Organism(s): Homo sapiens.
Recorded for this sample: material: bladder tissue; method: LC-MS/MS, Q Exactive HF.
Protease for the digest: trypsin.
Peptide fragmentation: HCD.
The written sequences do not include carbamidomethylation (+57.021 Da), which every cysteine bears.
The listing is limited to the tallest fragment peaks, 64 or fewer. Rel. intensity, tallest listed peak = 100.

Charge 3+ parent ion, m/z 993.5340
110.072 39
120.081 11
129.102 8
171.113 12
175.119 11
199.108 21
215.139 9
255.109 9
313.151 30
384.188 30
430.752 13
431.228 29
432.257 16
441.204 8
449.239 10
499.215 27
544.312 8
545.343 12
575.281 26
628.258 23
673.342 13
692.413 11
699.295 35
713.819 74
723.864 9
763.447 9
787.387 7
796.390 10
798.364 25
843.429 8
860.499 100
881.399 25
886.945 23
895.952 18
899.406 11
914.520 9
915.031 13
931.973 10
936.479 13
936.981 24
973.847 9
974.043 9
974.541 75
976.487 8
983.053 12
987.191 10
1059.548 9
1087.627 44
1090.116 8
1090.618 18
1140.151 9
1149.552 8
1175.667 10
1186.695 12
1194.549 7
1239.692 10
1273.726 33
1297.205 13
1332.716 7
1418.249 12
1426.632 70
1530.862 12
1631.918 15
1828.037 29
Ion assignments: y1 +R 175.119, y4 +GLS 432.257, y5 +L 545.343, y6 +F 692.413, y7 +A 763.447, y8 +P 860.499, y8^2 430.752, y9 +N 974.541, y10 +L 1087.627, y10^2 544.312, y11 +V 1186.695, y12 +S 1273.726, y15 +GSI 1530.862, y16 +T 1631.918, y18 +PV 1828.037, y18^2 914.520, y19^2 +H 983.053, y21^2 +TI 1090.116, y24^2 +EAV 1239.692, y25^2 +D 1297.205, y26^2 +A 1332.716, y28^2 +GN 1418.249, y19-H2O^2 974.043, int. AV 171.113, int. TI 215.139, immonium H 110.072, immonium F 120.081, y21^2+i 1090.618
Shortlist:
  [+42.0106]-TGNADEAVTIHPVTGSISVLNPAFLGLSR - good
Modifications: acetylation on the N-terminus
Precursor error: +9.8 ppm
Protein's organism: Homo sapiens
Precursor neutral mass: 2977.580 Da